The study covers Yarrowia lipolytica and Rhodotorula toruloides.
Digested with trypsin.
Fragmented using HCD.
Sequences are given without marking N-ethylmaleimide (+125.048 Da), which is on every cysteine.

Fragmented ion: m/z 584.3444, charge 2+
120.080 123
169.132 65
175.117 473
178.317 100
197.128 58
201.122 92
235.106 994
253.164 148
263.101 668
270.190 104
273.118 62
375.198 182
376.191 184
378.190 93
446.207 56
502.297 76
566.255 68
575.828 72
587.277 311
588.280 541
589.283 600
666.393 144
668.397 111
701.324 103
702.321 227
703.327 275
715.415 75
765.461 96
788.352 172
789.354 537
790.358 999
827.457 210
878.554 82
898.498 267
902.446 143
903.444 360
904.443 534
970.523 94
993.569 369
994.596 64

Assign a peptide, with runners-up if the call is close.
LRAPVEVIDR
Confidence in the match: near certain

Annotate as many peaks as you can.
175.12 y1 | 993.57 b9 | 898.50 y8 | 827.46 y7 | 253.16 b2-NH3 | 666.39 b6 | 270.19 b2 | 765.46 b7 | 878.55 b8 | 502.30 y4 | 575.83 prec-NH3(2+) | 273.12 y2-NH3

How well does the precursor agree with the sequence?
Error in ppm: -2.5 (calculated m/z 584.3459).